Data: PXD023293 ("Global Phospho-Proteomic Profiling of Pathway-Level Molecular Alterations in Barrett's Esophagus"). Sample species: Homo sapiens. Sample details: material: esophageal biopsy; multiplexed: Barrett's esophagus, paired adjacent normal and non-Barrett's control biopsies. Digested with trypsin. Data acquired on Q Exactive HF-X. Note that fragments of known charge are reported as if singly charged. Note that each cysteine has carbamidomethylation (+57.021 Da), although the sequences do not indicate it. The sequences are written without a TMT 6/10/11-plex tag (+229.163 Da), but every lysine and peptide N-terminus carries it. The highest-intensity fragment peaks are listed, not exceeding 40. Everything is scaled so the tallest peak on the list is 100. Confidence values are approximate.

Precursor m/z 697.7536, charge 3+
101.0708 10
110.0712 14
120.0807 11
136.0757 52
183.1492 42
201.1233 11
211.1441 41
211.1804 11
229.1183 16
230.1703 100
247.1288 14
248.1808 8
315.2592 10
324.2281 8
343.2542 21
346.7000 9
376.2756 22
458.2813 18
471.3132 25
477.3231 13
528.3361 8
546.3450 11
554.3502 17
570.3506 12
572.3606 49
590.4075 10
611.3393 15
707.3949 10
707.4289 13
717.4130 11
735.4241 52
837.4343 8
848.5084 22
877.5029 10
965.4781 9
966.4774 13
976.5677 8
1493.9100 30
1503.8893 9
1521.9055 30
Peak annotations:
Q immonium	101.07
Y immonium	136.08
internal PI-CO	183.15
internal PI	211.14
y2-H2O	229.12
cleaved tag	230.17
y2	247.13
a1	315.26
internal PII	324.23
b1	343.25
b2	471.31
internal STK-H2O	528.34
internal STK	546.35
b3-H2O	554.35
y5	570.35
b3	572.36
a4	707.43
b4-H2O	717.41
b4	735.42
b5	848.51
b6	976.57
a9	1493.91
b9-H2O	1503.89
b9	1521.91
Putative IDs: {"IQTYLQSTKPIIDL": "99%"}
PTMs: only the fixed ones
Formula: C91[13C]8H165N19[15N]2O27
Precursor mass error: -0.2 ppm
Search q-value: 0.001
Protein match: UMP-CMP kinase (CMPK1, P30085)
Location: 152-165
Taxon: Homo sapiens